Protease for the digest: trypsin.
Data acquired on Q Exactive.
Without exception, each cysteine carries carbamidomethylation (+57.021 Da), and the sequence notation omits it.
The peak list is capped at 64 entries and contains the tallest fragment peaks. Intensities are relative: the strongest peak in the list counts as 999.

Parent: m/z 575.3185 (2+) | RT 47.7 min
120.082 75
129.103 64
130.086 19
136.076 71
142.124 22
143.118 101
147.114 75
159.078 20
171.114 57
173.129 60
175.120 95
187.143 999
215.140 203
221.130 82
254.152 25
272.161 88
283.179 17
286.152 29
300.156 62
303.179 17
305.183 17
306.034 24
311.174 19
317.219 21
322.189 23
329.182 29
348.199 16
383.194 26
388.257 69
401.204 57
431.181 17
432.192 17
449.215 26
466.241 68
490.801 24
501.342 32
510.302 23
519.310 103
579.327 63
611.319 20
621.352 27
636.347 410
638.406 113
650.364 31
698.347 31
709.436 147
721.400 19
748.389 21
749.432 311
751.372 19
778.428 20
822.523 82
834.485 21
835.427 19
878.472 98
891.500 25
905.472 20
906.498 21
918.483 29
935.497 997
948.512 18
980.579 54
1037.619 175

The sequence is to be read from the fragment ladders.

Since the precursor at m/z 575.3185 has charge 2+, its neutral mass is 1148.622 Da.

y series, read from the C-terminus, starting from water plus a proton (19.018):
y1 175.120: +156.102 = R
y2 303.179: +128.059 = Q
y3 466.241: +163.062 = Y
y4 579.327: +113.086 = L/I
y5 636.347: +57.020 = G
y6 749.432: +113.085 = L/I
y7 878.472: +129.040 = E
y8 935.497: +57.025 = G
The last y ion falls 214.13 short of MH+, which corresponds to a gap, perhaps L/I + T

b fragments, read from the N-terminus, starting with one proton (1.007):
b2 215.140: +214.133 = a gap, perhaps L/I + T
b3 272.161: +57.021 = G
b4 401.204: +129.043 = E

These singly charged ions give only part of the sequence: [214.133]GELGLYQR. Any L could be I.

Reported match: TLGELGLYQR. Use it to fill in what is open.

TL weighs 214.132, for the gap of 214.133.
The whole peptide comes to 1148.619 Da, against 1148.622 measured.

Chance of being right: 0.99
Annotated peaks: 136.076 -> imm(Y), 143.118 -> int. LG-CO, 171.114 -> int. LG, 175.120 -> y1, 187.143 -> a2, 215.140 -> b2, 254.152 -> b3-H2O, 272.161 -> b3, 286.152 -> y2-NH3, 300.156 -> int. LGE, 303.179 -> y2, 383.194 -> b4-H2O, 401.204 -> b4, 449.215 -> y3-NH3, 466.241 -> y3, 579.327 -> y4, 636.347 -> y5, 749.432 -> y6, 878.472 -> y7, 935.497 -> y8